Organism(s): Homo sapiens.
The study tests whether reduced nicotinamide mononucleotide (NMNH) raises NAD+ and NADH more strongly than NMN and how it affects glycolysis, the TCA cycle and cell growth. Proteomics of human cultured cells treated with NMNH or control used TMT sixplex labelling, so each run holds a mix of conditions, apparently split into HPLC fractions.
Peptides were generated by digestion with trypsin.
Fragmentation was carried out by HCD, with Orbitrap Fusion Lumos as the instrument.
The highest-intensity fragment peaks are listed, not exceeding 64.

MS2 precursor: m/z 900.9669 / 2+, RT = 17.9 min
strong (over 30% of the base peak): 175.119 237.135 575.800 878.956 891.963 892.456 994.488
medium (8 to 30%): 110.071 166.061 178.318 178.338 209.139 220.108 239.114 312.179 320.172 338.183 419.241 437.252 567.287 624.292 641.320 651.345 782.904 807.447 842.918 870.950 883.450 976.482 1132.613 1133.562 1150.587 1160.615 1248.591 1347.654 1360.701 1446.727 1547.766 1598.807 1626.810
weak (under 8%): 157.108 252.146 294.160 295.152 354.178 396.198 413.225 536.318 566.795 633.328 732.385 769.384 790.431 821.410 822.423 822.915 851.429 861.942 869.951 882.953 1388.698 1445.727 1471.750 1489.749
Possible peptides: {"VHTVVDRPQQPMTHR": "99%"}
Formula: C76H125N27O22S
Error: -1.2 ppm
Bonds covered: 12 of 14
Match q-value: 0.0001
Precursor neutral mass: 1799.919 Da
Residues whose order the peaks leave open: P8-Q9, P11-M12
Labelled peaks: 175.119 -> y1 +R, 312.179 -> y2 +H, 413.225 -> y3 +T, 641.320 -> y5 +PM, 769.384 -> y6 +Q, 994.488 -> y8 +PQ, 1150.587 -> y9 +R, 575.800 -> y9 2+, 732.385 -> y12 2+ +VVD, 782.904 -> y13 2+ +T, 851.429 -> y14 2+ +H, 237.135 -> b2 +VH, 338.183 -> b3 +T, 437.252 -> b4 +V, 536.318 -> b5 +V, 651.345 -> b6 +D, 807.447 -> b7 +R, 1160.615 -> b10 +PQQ, 1388.698 -> b12 +PM, 1489.749 -> b13 +T, 1626.810 -> b14 +H, 157.108 -> y1-H2O, 295.152 -> y2-NH3, 396.198 -> y3-NH3, 624.292 -> y5-NH3, 976.482 -> y8-H2O, 1133.562 -> y9-NH3, 566.795 -> y9-H2O 2+, 567.287 -> y9-NH3 2+, 1248.591 -> y10-NH3, 1347.654 -> y11-NH3, 1445.727 -> y12-H2O, 1446.727 -> y12-NH3, 1547.766 -> y13-NH3, 842.918 -> y14-NH3 2+, 320.172 -> b3-H2O, 419.241 -> b4-H2O, 633.328 -> b6-H2O, 790.431 -> b7-NH3, 1471.750 -> b13-H2O, 209.139 -> a2, 891.963 -> precursor-H2O 2+, 892.456 -> precursor-NH3 2+, 239.114 -> internal HT, 354.178 -> internal PQQ, 110.071 -> H immonium